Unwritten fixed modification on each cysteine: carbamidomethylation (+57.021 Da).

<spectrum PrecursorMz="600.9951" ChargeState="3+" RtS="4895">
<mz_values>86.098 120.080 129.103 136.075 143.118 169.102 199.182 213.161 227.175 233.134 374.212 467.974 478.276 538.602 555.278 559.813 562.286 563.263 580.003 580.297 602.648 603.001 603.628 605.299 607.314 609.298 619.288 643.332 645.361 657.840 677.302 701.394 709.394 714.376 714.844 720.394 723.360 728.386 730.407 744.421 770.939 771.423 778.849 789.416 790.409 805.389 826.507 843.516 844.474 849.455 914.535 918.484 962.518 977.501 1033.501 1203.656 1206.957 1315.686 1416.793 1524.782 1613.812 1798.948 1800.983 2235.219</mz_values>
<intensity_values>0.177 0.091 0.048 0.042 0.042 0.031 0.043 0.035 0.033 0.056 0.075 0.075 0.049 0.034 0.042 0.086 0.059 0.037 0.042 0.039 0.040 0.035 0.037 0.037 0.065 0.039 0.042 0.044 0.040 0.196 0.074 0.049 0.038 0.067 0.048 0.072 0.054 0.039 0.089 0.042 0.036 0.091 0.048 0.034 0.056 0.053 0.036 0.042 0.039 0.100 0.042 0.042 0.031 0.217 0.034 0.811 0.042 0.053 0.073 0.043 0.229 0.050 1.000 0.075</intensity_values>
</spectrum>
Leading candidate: M(ox)LIIPAIDLKDGACVR
Conf.: very high
Next best: none
Modifications: oxidation on M1
Explained intensity: 16%
Cleavages seen: 8 of 15
Protein match: 1-(5-phosphoribosyl)-5-[(5-phosphoribosylamino)methylideneamino] imidazole-4-carboxamide isomerase (hisA, Q3KJI6)
Protein positions: 1-16
Protein's organism: Pseudomonas fluorescens
Order taken from the database: M1-L2, P5-I7, G12-R16
Peak labels:
Imm-L/I	86.098
a2+	233.134
b3+	374.212
y5+	562.286
y12++	657.840
y6+	677.302
y13++	714.376
y14++	770.939
y7+	805.389
y8+	918.484
y9+	1033.501

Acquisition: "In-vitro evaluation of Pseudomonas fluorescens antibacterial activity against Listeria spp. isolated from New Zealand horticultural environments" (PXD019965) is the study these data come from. Source species: Pseudomonas fluorescens. Experimental condition: material: cells; medium: BHI broth; time: 24 h growth; extract: whole-cell lysate, tryptic digest. The digesting enzyme was trypsin. Spectra from TripleTOF 6600.